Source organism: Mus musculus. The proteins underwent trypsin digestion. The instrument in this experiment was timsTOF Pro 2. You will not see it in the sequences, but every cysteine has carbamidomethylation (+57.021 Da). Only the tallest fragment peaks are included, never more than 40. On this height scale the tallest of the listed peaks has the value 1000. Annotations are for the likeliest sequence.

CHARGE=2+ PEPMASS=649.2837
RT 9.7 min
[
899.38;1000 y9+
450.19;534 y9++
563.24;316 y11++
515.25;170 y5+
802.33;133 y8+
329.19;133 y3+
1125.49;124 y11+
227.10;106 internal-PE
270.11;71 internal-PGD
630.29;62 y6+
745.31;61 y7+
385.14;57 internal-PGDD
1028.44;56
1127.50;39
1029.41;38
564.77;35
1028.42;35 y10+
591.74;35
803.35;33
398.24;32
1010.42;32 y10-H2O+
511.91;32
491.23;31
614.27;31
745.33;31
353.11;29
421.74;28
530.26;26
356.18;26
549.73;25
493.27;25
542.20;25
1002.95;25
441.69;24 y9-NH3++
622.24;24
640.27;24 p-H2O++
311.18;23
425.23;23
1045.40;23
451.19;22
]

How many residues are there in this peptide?
It has 13 residues.

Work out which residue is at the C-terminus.
Arginine, R.

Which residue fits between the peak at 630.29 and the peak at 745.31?
The two peaks differ by 115.02; this matches aspartate (D), residue mass 115.03.

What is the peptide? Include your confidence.
* ATPEPGDDGEPGR - high, 99%